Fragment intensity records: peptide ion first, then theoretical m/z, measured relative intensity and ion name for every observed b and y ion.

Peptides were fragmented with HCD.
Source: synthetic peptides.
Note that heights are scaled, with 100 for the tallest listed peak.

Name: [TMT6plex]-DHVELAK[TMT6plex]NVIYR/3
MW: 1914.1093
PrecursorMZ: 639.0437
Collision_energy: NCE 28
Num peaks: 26
175.119 100 y1
291.166 9 b3^2
338.182 14 y2
345.197 79 b1
355.687 23 b4^2
412.229 16 b5^2
451.266 14 y3
482.256 60 b2
511.321 12 y6^2
550.335 9 y4
581.324 40 b3
603.382 49 y8^2
626.377 16 b7^2
664.378 14 y5
667.903 30 y9^2
683.398 53 b8^2
710.367 37 b4
717.438 23 y10^2
732.932 49 b9^2
785.967 88 y11^2
789.474 30 b10^2
871.006 47 b11^2
894.488 9 b6
1092.673 21 y7
1205.757 12 y8
1334.799 21 y9

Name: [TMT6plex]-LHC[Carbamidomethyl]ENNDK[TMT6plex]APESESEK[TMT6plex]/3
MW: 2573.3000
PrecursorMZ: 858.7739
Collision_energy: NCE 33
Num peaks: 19
343.254 33 b1
376.276 33 y1
480.313 17 b2
517.764 17 y7^2
592.350 17 y3
731.911 100 y9^2
735.382 50 b8^2
769.386 8 b4
770.901 83 b9^2
789.425 8 y10^2
808.425 25 y5
883.948 17 b11^2
903.468 17 y12^2
1034.520 58 y7
1048.004 17 y14^2
1100.023 8 b15^2
1105.557 17 y8
1112.499 42 b7
1116.534 33 y15^2

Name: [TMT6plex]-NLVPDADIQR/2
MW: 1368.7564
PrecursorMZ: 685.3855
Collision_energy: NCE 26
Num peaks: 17
175.119 21 y1
303.178 2 y2
344.213 22 b1
416.262 93 y3
457.297 38 b2
531.289 2 y4
556.366 100 b3
602.326 97 y5
717.353 2 y6
768.445 84 b5
814.405 78 y7
839.482 4 b6
913.474 20 y8
954.509 75 b7
1026.558 15 y9
1067.593 14 b8
1195.652 11 b9

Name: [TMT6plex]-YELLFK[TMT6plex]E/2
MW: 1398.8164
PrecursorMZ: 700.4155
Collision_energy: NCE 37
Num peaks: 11
393.234 39 b1
505.318 48 y2
522.276 100 b2
626.889 38 b6^2
635.360 93 b3
652.387 67 y3
748.444 93 b4
765.471 50 y4
878.555 45 y5
895.513 43 b5
1007.597 42 y6

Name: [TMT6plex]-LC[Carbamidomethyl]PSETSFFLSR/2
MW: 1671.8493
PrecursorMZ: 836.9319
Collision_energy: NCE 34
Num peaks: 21
175.119 36 y1
262.151 8 y2
343.254 100 b1
375.235 4 y3
493.751 14 y8^2
503.285 91 b2
522.303 9 y4
665.808 7 y11^2
669.372 9 y5
687.370 5 b4
756.404 9 y6
816.412 23 b5
857.452 34 y7
986.494 17 y8
1004.492 20 b7
1073.526 8 y9
1151.560 24 b8
1170.579 87 y10
1298.629 20 b9
1330.610 60 y11
1498.745 12 b11